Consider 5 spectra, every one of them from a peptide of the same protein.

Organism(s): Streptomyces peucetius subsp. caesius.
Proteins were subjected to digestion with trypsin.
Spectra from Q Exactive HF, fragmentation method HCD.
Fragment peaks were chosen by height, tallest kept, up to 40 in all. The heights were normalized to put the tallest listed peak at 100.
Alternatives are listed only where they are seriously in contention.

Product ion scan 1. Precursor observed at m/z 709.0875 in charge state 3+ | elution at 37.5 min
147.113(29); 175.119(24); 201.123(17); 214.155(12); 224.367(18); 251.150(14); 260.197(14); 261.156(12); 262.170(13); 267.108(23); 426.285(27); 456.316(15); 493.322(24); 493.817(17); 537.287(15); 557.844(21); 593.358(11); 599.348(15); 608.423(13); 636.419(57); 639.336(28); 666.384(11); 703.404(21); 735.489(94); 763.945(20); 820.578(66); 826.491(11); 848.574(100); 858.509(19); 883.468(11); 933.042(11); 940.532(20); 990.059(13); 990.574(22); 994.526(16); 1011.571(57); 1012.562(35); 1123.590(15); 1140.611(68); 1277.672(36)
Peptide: RLGVPIVIHEANARPGLANK [high, 99%]
Peak annotations: {"848.57": "b8+", "735.49": "b7+", "1140.61": "y11+", "820.58": "a8+", "1011.57": "y10+", "636.42": "b6+", "1277.67": "y12+", "147.11": "y1+", "639.34": "y12++", "426.29": "b4+", "493.32": "b9++", "267.11": "internal HE", "557.84": "b10++", "703.40": "p-NH3+++", "940.53": "y9+", "763.95": "b14++", "599.35": "y6+", "1123.59": "y11-NH3+", "251.15": "internal IH", "262.17": "b5++", "608.42": "a6+", "990.06": "b19++", "261.16": "y2+", "593.36": "b11++", "826.49": "y8+", "933.04": "b18++"}

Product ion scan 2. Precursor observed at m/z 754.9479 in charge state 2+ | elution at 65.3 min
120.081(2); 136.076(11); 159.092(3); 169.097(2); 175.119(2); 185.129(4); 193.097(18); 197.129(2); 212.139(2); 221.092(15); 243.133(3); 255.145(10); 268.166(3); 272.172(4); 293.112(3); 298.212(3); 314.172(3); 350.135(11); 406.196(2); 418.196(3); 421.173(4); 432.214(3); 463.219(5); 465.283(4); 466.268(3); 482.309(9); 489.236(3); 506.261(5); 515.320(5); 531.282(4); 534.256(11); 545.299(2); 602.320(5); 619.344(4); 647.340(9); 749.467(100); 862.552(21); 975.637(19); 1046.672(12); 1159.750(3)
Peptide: GYELALIPAVPLPR [high, 99%]
Peak annotations: {"749.47": "y7+", "862.55": "y8+", "975.64": "y9+", "193.10": "a2+", "221.09": "b2+", "1046.67": "y10+", "136.08": "Y immonium", "534.26": "b5+", "350.14": "b3+", "255.15": "y2-NH3+", "647.34": "b6+", "482.31": "y4+", "506.26": "a5+", "463.22": "b4+", "185.13": "internal LA", "619.34": "a6+", "272.17": "y2+", "465.28": "y4-NH3+", "1159.75": "y11+", "268.17": "internal PAV", "243.13": "internal EL", "298.21": "internal LAL", "314.17": "internal ELA", "293.11": "internal YE", "175.12": "y1+", "406.20": "internal YEL", "197.13": "internal VP", "169.10": "internal PA"}

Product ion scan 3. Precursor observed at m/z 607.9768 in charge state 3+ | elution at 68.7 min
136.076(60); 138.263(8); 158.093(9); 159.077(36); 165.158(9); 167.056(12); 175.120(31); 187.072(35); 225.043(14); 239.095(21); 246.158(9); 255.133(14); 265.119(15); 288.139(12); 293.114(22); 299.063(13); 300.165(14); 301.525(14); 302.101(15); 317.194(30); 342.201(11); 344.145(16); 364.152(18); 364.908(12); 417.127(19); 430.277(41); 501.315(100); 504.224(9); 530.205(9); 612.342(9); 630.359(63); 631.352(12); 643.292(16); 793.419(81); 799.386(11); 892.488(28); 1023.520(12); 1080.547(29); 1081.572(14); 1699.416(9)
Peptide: DADDLLVGMVYEAIAAR [high, 99%]
Peak annotations: {"501.32": "y5+", "793.42": "y7+", "630.36": "y6+", "136.08": "Y immonium", "430.28": "y4+", "159.08": "a2+", "187.07": "b2+", "175.12": "y1+", "317.19": "y3+", "1080.55": "y10+", "892.49": "y8+", "293.11": "internal YE", "417.13": "b4+", "364.15": "internal YEA", "344.15": "internal DDL", "643.29": "b6+", "302.10": "b3+", "265.12": "internal YE-CO", "300.17": "y3-NH3+", "1023.52": "y9+", "288.14": "internal VGM", "799.39": "b8+", "342.20": "internal DLL", "246.16": "y2+", "530.21": "b5+", "158.09": "y1-NH3+", "612.34": "y6-H2O+"}

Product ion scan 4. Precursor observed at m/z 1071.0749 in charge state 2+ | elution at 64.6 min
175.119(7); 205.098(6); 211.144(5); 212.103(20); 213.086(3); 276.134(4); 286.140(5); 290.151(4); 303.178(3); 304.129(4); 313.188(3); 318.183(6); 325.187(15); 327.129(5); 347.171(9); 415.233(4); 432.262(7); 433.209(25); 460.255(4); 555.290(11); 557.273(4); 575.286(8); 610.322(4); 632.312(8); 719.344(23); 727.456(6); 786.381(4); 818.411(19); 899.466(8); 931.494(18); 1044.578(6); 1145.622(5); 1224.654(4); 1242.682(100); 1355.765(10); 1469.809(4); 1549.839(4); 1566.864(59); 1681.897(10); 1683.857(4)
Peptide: AAFGLDPNLPTLLVSGGSQGAR [high, 99%]
Peak annotations: {"1242.68": "y13+", "1566.86": "b16+", "433.21": "internal FGLD", "719.34": "y8+", "212.10": "internal PN", "818.41": "y9+", "931.49": "y10+", "325.19": "internal PNL", "1681.90": "y17+", "1355.77": "y14+", "347.17": "b4+", "575.29": "b6+", "899.47": "b9+", "632.31": "y7+", "175.12": "y1+", "432.26": "a5+", "205.10": "internal FG", "318.18": "internal FGL", "1044.58": "y11+", "327.13": "internal DPN", "211.14": "internal LP", "1145.62": "y12+", "286.14": "internal GLD", "1224.65": "y13-H2O+", "290.15": "b3+", "460.26": "b5+", "276.13": "internal AFG", "1549.84": "b16-NH3+", "557.27": "b6-H2O+", "786.38": "b8+", "1469.81": "y15+", "213.09": "internal DP", "303.18": "y3+"}

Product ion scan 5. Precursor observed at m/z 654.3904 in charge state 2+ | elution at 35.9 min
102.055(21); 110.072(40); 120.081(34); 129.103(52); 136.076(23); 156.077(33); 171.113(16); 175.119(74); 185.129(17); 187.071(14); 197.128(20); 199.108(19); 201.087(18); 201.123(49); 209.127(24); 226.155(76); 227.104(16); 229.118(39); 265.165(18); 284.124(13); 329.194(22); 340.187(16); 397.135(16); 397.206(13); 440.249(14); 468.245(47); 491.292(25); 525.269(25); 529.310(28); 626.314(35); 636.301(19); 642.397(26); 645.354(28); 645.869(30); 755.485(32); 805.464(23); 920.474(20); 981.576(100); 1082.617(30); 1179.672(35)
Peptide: KPTPELITVPGR [high, 99%]
Peak annotations: {"981.58": "y9+", "226.16": "b2+", "175.12": "y1+", "201.12": "internal TV", "1179.67": "y11+", "755.49": "y7+", "645.87": "p-NH3++", "1082.62": "y10+", "529.31": "y5+", "642.40": "y6+", "491.29": "y9++", "209.13": "b2-NH3+", "329.19": "y3+", "102.06": "E immonium", "197.13": "internal VP", "199.11": "internal PT", "340.19": "internal PEL", "171.11": "internal PT-CO", "227.10": "internal PE"}

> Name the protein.
UDP-N-acetylglucosamine--N-acetylmuramyl-(pentapeptide) pyrophosphoryl-undecaprenol N-acetylglucosamine transferase (murG, A0ABY6I3R8).

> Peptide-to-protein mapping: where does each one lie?
GYELALIPAVPLPR (51-64), KPTPELITVPGR (65-76), RLGVPIVIHEANARPGLANK (113-132), AAFGLDPNLPTLLVSGGSQGAR (178-199), DADDLLVGMVYEAIAAR (345-361).

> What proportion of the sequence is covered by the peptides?
The peptides cover 85 of the 364 residues, i.e. 23%.